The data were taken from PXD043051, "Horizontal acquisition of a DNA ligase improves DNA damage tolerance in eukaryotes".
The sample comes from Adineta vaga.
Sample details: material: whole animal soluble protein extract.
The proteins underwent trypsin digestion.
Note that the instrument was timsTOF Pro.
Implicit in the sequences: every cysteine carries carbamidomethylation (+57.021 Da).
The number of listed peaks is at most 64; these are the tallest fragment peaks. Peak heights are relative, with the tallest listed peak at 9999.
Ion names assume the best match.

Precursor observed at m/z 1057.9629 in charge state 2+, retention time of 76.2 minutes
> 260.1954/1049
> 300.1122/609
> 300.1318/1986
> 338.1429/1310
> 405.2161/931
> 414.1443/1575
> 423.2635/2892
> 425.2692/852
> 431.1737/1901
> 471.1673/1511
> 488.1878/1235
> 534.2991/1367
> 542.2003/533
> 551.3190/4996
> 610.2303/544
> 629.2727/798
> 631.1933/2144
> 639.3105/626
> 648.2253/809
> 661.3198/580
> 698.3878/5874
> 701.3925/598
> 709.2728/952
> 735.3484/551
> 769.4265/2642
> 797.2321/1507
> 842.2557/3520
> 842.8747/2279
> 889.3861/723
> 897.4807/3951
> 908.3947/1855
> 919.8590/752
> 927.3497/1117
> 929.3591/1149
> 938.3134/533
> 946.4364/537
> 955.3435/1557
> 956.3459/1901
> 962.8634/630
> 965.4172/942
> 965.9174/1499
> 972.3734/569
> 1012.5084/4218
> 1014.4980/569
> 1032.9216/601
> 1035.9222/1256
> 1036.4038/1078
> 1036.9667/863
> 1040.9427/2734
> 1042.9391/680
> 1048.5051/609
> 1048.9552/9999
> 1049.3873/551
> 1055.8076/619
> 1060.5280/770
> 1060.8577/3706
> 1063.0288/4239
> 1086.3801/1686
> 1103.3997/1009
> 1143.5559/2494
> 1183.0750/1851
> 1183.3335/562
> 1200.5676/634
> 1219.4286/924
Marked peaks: 260.1954 -> y2 | 423.2635 -> y3 | 534.2991 -> y4 | 842.8747 -> y15 2+ | 908.3947 -> y16 2+ | 965.4172 -> y17 2+ | 300.1318 -> b3 | 431.1737 -> b4 | 488.1878 -> b5 | 648.2253 -> b6 | 414.1443 -> b4-NH3 | 471.1673 -> b5-NH3 | 631.1933 -> b6-NH3 | 972.3734 -> b10-NH3 | 1103.3997 -> b11-NH3 | 1048.9552 -> p-H2O 2+ | 965.9174 -> y17 2+ isotope
ID: QGNMGCNGGLMDQAFE[Dehydrated]YIK
Reliability: 30%
Other possibilities: QGNMGCNGGLMD[Dehydrated]QAFEYIK, probability 5%
Observed mass: 2113.911 Da